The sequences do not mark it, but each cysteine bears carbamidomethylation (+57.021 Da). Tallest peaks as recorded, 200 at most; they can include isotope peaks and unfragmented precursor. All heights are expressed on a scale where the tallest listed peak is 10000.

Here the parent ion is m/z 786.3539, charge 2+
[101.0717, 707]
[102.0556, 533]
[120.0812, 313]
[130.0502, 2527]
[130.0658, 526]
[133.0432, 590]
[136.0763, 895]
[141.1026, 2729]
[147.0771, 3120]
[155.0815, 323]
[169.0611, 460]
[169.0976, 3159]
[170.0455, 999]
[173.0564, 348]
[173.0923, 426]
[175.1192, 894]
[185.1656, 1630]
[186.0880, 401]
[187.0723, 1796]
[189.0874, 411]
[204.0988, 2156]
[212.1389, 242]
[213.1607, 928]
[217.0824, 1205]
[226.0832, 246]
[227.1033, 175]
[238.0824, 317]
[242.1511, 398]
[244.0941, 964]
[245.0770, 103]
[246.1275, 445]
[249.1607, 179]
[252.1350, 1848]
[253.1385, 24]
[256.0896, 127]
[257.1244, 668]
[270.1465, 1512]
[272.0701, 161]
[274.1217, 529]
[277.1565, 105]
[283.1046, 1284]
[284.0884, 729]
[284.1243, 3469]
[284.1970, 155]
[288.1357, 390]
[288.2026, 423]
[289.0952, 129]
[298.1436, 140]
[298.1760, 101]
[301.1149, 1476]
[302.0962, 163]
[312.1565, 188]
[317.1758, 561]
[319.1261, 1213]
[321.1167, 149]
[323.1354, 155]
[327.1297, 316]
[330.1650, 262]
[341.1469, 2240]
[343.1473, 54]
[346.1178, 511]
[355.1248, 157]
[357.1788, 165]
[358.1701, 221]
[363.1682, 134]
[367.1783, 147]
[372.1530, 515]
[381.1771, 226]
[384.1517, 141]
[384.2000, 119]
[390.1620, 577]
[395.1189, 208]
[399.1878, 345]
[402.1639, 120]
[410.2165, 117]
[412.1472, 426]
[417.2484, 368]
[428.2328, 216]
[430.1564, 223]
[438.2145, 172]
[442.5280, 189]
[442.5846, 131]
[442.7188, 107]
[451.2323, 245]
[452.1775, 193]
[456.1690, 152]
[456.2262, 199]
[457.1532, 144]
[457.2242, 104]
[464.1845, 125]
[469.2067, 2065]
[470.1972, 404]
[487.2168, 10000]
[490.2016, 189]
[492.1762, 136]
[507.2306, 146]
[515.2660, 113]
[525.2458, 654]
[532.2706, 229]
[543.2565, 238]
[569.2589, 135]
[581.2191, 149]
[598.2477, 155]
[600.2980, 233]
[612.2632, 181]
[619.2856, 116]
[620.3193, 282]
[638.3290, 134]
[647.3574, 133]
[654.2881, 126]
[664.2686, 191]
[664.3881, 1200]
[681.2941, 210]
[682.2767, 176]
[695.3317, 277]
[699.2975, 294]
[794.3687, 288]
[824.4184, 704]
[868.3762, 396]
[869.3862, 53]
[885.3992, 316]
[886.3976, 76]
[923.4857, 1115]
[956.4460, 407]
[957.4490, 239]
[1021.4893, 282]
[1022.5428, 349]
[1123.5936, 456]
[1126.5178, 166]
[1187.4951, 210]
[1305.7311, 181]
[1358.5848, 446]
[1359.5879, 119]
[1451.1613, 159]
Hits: {"EGNEPATWSIPADGQ": "99%"}
Modifications: none
Calculated monoisotopic mass: 1570.6900 Da
Precursor error: +2.1 ppm
Explained intensity: 65%
Bond coverage: 11 of 14
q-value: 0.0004
Observed mass: 1570.693 Da
Order taken from the database: E1-G2, P5-A6, W8-S9
Fragment assignments: 147.0771 (y1); 204.0988 (y2); 319.1261 (y3); 390.1620 (y4); 487.2168 (y5); 600.2980 (y6); 187.0723 (b2); 301.1149 (b3); 430.1564 (b4); 598.2477 (b6); 699.2975 (b7); 130.0502 (y1-NH3); 186.0880 (y2-H2O); 302.0962 (y3-NH3); 372.1530 (y4-H2O); 469.2067 (y5-H2O); 956.4460 (y9-H2O); 169.0611 (b2-H2O); 283.1046 (b3-H2O); 284.0884 (b3-NH3); 412.1472 (b4-H2O); 581.2191 (b6-NH3); 682.2767 (b7-NH3); 102.0556 (a1); 402.1639 (a4); 141.1026 (int. PA-CO); 155.0815 (int. AT-H2O); 169.0976 (int. PA); 173.0564 (int. DG); 173.0923 (int. AT); 226.0832 (int. NE-H2O); 227.1033 (int. EP); 244.0941 (int. NE); 252.1350 (int. PAT-H2O); 270.1465 (int. PAT); 274.1217 (int. WS); 284.1243 (int. PAD); 288.1357 (int. TW); 298.1436 (int. EPA); 298.1760 (int. SIP); 323.1354 (int. NEP-H2O); 341.1469 (int. NEP); 399.1878 (int. EPAT); 456.2262 (int. PATW); 543.2565 (int. PATWS); 101.0717 (imm. Q); 253.1385 (int. PAT-H2O isotope); 957.4490 (y9-H2O isotope)

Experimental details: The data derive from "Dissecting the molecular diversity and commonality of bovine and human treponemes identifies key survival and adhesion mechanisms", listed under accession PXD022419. Conditions of this sample: organism: Treponema sp. T19; material: cell pellet. Protein cleavage by trypsin. Instrument for these spectra: Q Exactive.